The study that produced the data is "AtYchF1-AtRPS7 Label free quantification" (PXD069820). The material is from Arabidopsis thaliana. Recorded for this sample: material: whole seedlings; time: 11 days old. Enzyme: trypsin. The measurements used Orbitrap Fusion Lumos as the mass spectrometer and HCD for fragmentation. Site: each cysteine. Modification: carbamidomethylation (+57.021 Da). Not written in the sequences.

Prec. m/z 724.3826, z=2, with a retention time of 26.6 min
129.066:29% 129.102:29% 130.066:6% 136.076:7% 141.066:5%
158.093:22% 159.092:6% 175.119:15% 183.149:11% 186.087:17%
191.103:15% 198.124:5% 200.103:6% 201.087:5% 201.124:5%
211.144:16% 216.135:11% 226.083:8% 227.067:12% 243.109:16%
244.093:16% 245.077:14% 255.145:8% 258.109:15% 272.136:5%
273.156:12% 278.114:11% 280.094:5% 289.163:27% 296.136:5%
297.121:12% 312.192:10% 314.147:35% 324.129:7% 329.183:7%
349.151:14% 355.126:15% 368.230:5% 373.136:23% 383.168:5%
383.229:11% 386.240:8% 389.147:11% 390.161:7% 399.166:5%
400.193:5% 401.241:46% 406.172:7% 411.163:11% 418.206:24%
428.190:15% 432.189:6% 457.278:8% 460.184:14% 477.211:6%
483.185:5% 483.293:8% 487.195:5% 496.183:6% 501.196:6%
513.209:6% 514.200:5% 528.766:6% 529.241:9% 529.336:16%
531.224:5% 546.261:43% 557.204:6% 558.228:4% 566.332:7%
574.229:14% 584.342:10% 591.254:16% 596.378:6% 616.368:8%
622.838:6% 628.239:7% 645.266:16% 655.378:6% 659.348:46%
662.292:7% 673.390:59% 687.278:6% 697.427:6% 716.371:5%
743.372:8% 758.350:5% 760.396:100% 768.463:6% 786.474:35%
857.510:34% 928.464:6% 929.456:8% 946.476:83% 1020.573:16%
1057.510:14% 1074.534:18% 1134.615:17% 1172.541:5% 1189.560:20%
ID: NAQNYAIGSKPLTA
Confidence: very high
Lower-ranked matches: n/a
Peptide ends: one end was not made by the enzyme
Annotated peaks: y7 at 673.390 | y4 at 401.241 | b3 at 314.147 | y8 at 786.474 | y9 at 857.510 | a2 at 158.093 | y11 at 1134.615 | b2 at 186.087 | b6-NH3 at 645.266 | y10 at 1020.573 | b5 at 591.254 | y5 at 529.336 | b4 at 428.190 | y2 at 191.103 | int(NYA) at 349.151 | b5-NH3 at 574.229 | int(GSK) at 273.156 | b3-NH3 at 297.121 | b4-NH3 at 411.163 | y4-H2O at 383.229 | int(PLT) at 312.192 | y6 at 616.368 | int(GSK-H2O) at 255.145 | int(IGSK) at 386.240 | imm Y at 136.076 | int(QNY) at 406.172 | b6 at 662.292 | int(AIGS) at 329.183 | y8-H2O at 768.463 | y12-H2O^2 at 622.838 | int(AQNY) at 477.211 | y7-H2O at 655.378 | b7-NH3 at 758.350 | b3-H2O at 296.136 | a4 at 400.193